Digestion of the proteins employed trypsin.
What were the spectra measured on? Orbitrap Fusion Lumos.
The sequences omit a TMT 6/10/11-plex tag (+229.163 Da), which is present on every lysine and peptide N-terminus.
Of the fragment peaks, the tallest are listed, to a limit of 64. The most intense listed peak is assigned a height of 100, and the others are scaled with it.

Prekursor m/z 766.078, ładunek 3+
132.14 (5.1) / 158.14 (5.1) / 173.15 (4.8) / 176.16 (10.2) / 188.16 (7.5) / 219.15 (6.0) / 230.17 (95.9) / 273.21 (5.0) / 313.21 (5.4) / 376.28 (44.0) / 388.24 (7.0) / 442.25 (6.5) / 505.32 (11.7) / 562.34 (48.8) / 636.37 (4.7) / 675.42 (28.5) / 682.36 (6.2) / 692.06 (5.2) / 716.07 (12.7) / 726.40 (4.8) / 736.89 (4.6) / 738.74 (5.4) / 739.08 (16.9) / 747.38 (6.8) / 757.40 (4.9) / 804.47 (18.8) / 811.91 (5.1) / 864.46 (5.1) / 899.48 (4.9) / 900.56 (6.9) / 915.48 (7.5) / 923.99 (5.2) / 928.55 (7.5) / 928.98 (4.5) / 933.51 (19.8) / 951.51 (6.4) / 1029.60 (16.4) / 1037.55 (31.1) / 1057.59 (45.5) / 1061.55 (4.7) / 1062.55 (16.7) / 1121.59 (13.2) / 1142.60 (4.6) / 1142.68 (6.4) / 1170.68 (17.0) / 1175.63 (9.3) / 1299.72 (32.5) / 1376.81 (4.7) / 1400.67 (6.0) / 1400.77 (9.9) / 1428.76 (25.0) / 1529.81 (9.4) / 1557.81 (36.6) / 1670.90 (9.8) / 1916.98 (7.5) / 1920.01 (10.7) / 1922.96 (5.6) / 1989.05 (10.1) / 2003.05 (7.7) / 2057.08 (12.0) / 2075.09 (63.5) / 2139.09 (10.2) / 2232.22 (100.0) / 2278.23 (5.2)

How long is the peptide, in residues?
13 residues in total.

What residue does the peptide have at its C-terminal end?
Lysine, symbol K.

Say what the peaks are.
376.28 [y1], 505.32 [y2], 562.34 [y3], 675.42 [y4], 804.47 [y5], 933.51 [y6], 1062.55 [y7], 1175.63 [y8], 1920.01 [y12], 1121.59 [b5], 682.36 [b7²⁺], 951.51 [y12-H2O²⁺], 442.25 [b2-CH4SO], 928.55 [b4-CH4SO], 1057.59 [b5-CH4SO], 1170.68 [b6-CH4SO], 1299.72 [b7-CH4SO], 1428.76 [b8-CH4SO], 1557.81 [b9-CH4SO], 1670.90 [b10-CH4SO], 230.17 [intact tag]

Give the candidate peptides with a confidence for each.
M[Oxidation]EKEEIEEELGEK
Match confidence: 99%
Runners-up: n/a

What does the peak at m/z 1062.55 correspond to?
m/z 1062.55 is labelled y7, which refers to the last 7 residues (EEELGEK), charge 1+.

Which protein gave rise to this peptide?
Cingulin (CGN, A7YH32), residues 591 to 603.